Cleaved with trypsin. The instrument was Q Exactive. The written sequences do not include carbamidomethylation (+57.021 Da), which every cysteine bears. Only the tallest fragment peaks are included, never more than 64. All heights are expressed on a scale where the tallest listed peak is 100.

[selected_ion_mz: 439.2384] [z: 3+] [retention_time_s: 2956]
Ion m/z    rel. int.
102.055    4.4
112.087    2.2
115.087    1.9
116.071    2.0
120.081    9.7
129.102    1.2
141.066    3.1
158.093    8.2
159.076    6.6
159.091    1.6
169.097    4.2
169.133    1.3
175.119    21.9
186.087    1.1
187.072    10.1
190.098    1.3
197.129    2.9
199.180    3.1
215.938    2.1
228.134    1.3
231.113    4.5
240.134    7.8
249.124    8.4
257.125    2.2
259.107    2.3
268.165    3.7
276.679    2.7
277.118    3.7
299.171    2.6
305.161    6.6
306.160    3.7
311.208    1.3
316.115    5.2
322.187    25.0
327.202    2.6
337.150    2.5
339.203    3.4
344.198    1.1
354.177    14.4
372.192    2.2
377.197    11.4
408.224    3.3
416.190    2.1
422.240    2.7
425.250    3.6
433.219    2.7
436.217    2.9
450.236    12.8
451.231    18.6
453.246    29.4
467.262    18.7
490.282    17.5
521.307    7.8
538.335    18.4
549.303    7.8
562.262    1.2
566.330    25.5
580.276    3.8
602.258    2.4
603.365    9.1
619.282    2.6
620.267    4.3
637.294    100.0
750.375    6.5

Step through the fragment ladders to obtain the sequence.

Charge 3+ and m/z 439.2384 put the neutral mass of the precursor at 1314.693 Da.

In the y series, reading runs from the C-terminus and begins at water plus a proton (19.018):
y1 175.119: +156.101 = R
y2 322.187: +147.068 = F
y3 451.231: +129.044 = E
y4 580.276: +129.045 = E
y5 637.294: +57.018 = G
y6 750.375: +113.081 = L/I
From: last y ion; to: whole peptide (MH+); difference: 565.33 = unidentified residues

The b ions, taken from the N-terminus, build up from a proton (1.007):
b2 197.129: +196.122 = a gap that fits P + V (order open)
b3 268.165: +71.036 = A
b4 339.203: +71.038 = A
b5 453.246: +114.043 = N
b6 566.330: +113.084 = L/I

Sequence with mass gaps: [196.122]AANLLGEEFR. Read L as L or I.

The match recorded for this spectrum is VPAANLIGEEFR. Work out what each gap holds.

VP accounts for the 196.122 gap (calc. 196.121).
Whole peptide: calculated 1314.693 Da, measured 1314.693.

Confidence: 0.99
Peak annotations:
102.055	E immonium
112.087	R-NH3 immonium
120.081	F immonium
158.093	y1-NH3
159.076	internal GE-CO
169.097	internal PA
169.133	a2
175.119	y1
186.087	internal AN
187.072	internal GE
197.129	b2
228.134	internal NL
240.134	internal PAA
249.124	internal EF-CO
257.125	internal AAN
259.107	internal EF-H2O
268.165	b3
277.118	internal EF
299.171	internal ANL
305.161	y2-NH3
311.208	a4
316.115	internal GEE
322.187	y2
339.203	b4
354.177	internal PAAN
425.250	a5
433.219	y3-H2O
436.217	b5-NH3
451.231	y3
453.246	b5
467.262	internal PAANL
538.335	a6
549.303	b6-NH3
562.262	y4-H2O
566.330	b6
580.276	y4
619.282	y5-H2O
620.267	y5-NH3
637.294	y5
750.375	y6